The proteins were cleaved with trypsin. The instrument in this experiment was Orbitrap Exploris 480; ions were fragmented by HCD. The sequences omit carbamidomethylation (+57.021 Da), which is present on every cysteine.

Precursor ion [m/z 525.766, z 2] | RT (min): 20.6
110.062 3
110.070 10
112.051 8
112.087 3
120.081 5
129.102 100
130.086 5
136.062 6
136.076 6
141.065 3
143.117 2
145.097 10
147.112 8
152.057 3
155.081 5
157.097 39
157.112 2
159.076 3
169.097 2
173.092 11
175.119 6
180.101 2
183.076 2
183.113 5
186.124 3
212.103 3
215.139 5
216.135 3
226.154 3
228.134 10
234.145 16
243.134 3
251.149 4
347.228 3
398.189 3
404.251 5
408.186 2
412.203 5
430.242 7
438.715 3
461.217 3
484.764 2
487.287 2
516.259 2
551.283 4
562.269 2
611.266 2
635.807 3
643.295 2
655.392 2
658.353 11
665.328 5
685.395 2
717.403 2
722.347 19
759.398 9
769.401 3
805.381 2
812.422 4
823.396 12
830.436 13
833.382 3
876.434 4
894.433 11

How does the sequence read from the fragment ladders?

At charge 2+, a precursor m/z of 525.766 gives a neutral mass of 1049.517 Da.

Reading the y ions from the C-terminus, with water plus a proton (19.018) as the start:
y1 147.112: +128.094 = K
y2 234.145: +87.033 = S
y3 347.228: +113.083 = L/I
y4 404.251: +57.023 = G
y5 551.283: +147.032 = M(+15.99)
y6 665.328: +114.045 = N
y7 722.347: +57.019 = G
y8 823.396: +101.049 = T
y9 894.433: +71.037 = A
From the final y ion to the full peptide (MH+): 156.09 = a gap that could be R, or G + V

b ions read from the N-terminal end; the starting point is a proton (1.007):
b(n) 157.097: +156.090 = a gap that could be R, or G + V
b(n) 228.134: +71.037 = A

The steps fix (156.090 Da)ATGNM(ox)GLSK, where a mass stands for residues that they leave open. L = Leu or Ile.

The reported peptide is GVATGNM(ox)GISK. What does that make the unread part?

156.090 Da is GV, whose residues add up to 156.090.
Peptide mass: 1049.518 Da (calculated).

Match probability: 99%
Peak identities: 147.11 = y1+, 234.15 = y2+, 347.23 = y3+, 404.25 = y4+, 551.28 = y5+, 665.33 = y6+, 722.35 = y7+, 823.40 = y8+, 412.20 = y8++, 894.43 = y9+, 157.10 = b2+, 228.13 = b3+, 130.09 = y1-NH3+, 216.14 = y2-H2O+, 487.29 = y5-CH4SO+, 658.35 = y7-CH4SO+, 759.40 = y8-CH4SO+, 805.38 = y8-H2O+, 830.44 = y9-CH4SO+, 438.72 = y9-H2O++, 129.10 = a2+, 141.07 = int TG-H2O, 145.10 = int AT-CO, 155.08 = int AT-H2O, 159.08 = int TG, 173.09 = int AT